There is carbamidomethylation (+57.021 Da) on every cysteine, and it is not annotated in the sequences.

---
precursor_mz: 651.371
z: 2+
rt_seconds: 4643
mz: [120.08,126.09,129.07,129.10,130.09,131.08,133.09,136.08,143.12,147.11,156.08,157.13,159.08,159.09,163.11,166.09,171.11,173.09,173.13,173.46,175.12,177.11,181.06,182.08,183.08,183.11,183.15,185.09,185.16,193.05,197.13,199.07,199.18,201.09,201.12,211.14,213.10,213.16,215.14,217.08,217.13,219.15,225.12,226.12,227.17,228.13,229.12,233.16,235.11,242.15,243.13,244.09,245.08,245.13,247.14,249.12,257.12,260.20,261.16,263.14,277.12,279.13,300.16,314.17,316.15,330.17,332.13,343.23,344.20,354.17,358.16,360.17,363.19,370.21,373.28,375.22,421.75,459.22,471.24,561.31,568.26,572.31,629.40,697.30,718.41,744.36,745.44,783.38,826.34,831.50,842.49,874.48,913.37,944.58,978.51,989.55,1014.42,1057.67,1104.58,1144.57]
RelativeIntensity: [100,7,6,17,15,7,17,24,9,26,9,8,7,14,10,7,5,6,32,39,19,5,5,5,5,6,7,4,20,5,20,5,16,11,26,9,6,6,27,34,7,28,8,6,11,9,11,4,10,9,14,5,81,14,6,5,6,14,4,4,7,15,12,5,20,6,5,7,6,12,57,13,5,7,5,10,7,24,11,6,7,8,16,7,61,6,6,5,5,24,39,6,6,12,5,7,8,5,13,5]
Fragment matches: [(147.11, "y1"), (260.20, "y2"), (375.22, "y3"), (718.41, "y6"), (831.50, "y7"), (944.58, "y8"), (1057.67, "y9"), (245.08, "b2"), (358.16, "b3"), (471.24, "b4"), (129.10, "y1-18"), (130.09, "y1-17"), (217.08, "a2"), (330.17, "a3"), (344.20, "int PFV"), (459.22, "int PFVD"), (572.31, "int PFVDL"), (120.08, "Imm-F")]
Plausible peptides:
1. DELILPFVDLK - tentative, 50%
2. DELLLPFVDLK - tentative, 50%
I/L variants: identical fragment masses.
Observed mass: 1300.727 Da

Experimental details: The enzyme used for digestion was trypsin. Instrument: Orbitrap Fusion; fragmentation: HCD.